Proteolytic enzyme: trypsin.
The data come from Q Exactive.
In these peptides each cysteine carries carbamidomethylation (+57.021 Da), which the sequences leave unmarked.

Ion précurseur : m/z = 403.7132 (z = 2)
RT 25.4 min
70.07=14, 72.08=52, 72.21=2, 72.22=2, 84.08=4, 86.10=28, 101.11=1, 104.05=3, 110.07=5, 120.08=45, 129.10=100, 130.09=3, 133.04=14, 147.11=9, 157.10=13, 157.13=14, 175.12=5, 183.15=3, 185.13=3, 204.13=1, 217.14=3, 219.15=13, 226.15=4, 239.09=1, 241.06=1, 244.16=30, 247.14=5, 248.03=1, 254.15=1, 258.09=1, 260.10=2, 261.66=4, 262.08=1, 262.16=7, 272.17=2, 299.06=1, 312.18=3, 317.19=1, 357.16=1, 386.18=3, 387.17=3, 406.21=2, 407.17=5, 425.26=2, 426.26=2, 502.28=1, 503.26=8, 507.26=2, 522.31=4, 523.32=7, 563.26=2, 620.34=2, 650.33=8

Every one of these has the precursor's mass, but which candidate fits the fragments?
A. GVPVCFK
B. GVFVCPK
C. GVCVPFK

Option B, GVFVCPK. In terms of matched b and y ions, the counts are 4 for A, 6 for B and 3 for C.

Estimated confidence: high, 95%
What each peak is: [(70.07, "Imm-P"), (72.08, "Imm-V"), (84.08, "Imm-K-17"), (101.11, "Imm-K"), (120.08, "Imm-F"), (129.10, "a2"), (130.09, "y1-17"), (133.04, "Imm-C(cam)"), (147.11, "y1"), (157.10, "b2"), (219.15, "internal VF-28"), (226.15, "y2-18"), (244.16, "y2"), (247.14, "internal VF"), (258.09, "internal CP"), (260.10, "internal VC"), (357.16, "internal VCP"), (386.18, "y3-18"), (387.17, "y3-17"), (407.17, "internal FVC"), (503.26, "y4"), (563.26, "b5"), (650.33, "y5")]